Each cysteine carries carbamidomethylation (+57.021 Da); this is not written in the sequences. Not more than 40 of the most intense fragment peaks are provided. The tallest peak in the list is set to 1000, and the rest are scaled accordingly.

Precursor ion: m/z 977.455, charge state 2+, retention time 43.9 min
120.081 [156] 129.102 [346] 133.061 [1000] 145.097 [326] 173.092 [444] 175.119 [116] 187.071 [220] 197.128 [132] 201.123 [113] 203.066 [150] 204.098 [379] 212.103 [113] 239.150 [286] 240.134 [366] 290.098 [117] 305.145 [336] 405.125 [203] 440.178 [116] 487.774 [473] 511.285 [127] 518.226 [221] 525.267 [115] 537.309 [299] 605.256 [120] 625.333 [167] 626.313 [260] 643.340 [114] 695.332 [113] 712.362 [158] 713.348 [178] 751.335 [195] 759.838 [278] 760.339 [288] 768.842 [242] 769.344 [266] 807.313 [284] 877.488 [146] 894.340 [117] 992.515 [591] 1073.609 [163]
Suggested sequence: QKTGLDSPTGFDSSDITAN
Match probability: 0.90
Explained intensity: 65%
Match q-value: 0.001
From protein: Fibronectin (Fn1, P11276)
Location: 1444-1462
Organism: Mus musculus
Observed mass: 1952.895 Da
Residues whose order the peaks leave open: Q1-D6, S7-D15
Marked peaks: 133.061 is y1+ | 204.098 is y2+ | 305.145 is y3+ | 643.340 is b6+ | 768.842 is b15++ | 187.071 is y2-NH3+ | 239.150 is b2-H2O+ | 240.134 is b2-NH3+ | 511.285 is b5-NH3+ | 625.333 is b6-H2O+ | 626.313 is b6-NH3+ | 712.362 is b7-H2O+ | 713.348 is b7-NH3+ | 759.838 is b15-H2O++ | 145.097 is TA-CO internal | 173.092 is TA internal | 203.066 is DS internal | 290.098 is DSS internal | 405.125 is DSSD internal | 518.226 is PTGFD internal | 605.256 is PTGFDS internal | 120.081 is F immonium | 760.339 is b15-H2O++ iso1 | 769.344 is b15++ iso1

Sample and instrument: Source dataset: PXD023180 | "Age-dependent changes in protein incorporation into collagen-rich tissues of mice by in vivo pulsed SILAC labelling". Sample source (organism): Mus musculus. Sample details: treatment: pulsed SILAC heavy lysine diet. The proteins had been digested by trypsin. Tandem mass spectra were obtained by HCD.